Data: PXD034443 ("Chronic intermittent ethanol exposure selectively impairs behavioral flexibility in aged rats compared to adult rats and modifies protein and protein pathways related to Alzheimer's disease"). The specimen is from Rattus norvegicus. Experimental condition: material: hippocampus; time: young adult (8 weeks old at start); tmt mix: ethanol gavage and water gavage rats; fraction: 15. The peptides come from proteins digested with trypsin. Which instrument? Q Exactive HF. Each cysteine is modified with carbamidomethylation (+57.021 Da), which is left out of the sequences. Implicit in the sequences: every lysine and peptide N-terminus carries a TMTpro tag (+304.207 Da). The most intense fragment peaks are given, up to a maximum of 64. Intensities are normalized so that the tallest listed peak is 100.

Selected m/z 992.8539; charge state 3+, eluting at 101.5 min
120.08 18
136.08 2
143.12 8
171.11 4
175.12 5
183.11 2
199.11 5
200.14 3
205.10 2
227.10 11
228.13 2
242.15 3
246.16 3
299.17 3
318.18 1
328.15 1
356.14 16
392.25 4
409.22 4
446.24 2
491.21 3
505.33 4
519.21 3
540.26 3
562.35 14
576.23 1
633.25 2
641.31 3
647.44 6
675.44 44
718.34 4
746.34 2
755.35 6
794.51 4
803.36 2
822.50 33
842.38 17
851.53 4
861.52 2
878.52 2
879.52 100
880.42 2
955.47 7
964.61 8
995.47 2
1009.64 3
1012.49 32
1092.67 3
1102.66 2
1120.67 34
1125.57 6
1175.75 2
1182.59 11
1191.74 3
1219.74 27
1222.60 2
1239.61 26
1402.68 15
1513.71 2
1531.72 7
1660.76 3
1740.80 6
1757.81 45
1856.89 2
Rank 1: SLGLFGIQVPEEYGGLGLSNTMYAR (99%)
Modifications: only the fixed ones
Precursor mass error: +0.4 ppm
Share of listed intensity explained: 95%
Bond coverage: 23 of 24
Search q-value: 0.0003
Precursor neutral mass: 2975.540 Da
Residues the ladder does not order: I7-Q8
Peak labels:
  120.08 imm F
  136.08 imm Y
  143.12 internal LG-CO
  171.11 internal LG
  175.12 y1
  199.11 internal PE-CO
  200.14 internal QV-CO
  205.10 internal FG
  227.10 internal PE
  228.13 internal QV
  242.15 internal IQ
  246.16 y2
  299.17 internal GIQ
  318.18 internal GLF
  356.14 internal PEE
  392.25 b1
  409.22 y3
  446.24 internal FGIQ
  505.33 b2
  519.21 internal PEEY
  540.26 y4
  562.35 b3
  576.23 internal PEEYG
  633.25 internal PEEYGG
  641.31 y5
  647.44 a4
  675.44 b4
  755.35 y6
  794.51 a5
  822.50 b5
  842.38 y7
  851.53 a6
  861.52 b6-H2O
  879.52 b6
  955.47 y8
  995.47 y9-NH3
  1012.49 y9
  1092.67 a8
  1102.66 b8-H2O
  1120.67 b8
  1125.57 y10
  1182.59 y11
  1191.74 a9
  1219.74 b9
  1222.60 y12-NH3
  1239.61 y12
  1402.68 y13
  1513.71 y14-H2O
  1531.72 y14
  1660.76 y15
  1740.80 y16-NH3
  1757.81 y16
  1856.89 y17